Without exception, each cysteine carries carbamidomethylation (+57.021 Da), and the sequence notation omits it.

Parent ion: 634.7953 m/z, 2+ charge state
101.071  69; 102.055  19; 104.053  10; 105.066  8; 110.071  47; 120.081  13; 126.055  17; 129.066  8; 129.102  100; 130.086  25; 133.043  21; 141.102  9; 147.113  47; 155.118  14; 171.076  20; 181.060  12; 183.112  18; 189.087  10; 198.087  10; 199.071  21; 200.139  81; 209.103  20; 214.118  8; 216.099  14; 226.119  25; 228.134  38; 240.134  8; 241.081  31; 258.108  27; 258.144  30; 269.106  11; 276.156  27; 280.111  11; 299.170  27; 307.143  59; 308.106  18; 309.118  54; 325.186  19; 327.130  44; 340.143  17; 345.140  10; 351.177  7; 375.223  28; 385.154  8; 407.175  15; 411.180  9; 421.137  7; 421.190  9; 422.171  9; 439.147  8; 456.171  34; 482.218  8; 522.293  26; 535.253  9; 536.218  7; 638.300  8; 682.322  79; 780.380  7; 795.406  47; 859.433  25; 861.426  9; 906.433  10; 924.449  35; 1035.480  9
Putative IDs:
- ESQEICFVEK, confident
Calculated mass: 1267.5755 Da
Error: +0.5 ppm
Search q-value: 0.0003
Organism: Helicobacter pylori
Order not shown by the fragments: E1-Q3
Ion assignments: Imm-Q at 101.071, a1 at 102.055, Imm-F at 120.081, y1-18 at 129.102, y1-17 at 130.086, Imm-C(cam) at 133.043, y1 at 147.113, a2 at 189.087, b2-18 at 199.071, y2-18 at 258.144, y2 at 276.156, b3-18 at 327.130, b3 at 345.140, y3 at 375.223, internal CFV at 407.175, internal ICF at 421.190, b4-18 at 456.171, y4 at 522.293, internal CFVE at 536.218, y5 at 682.322, y6 at 795.406, y7-18 at 906.433, y7 at 924.449, y8-17 at 1035.480

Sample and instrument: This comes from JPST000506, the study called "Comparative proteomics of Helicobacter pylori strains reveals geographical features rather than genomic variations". Experimental condition: organism: Helicobacter pylori. Proteins were digested with trypsin.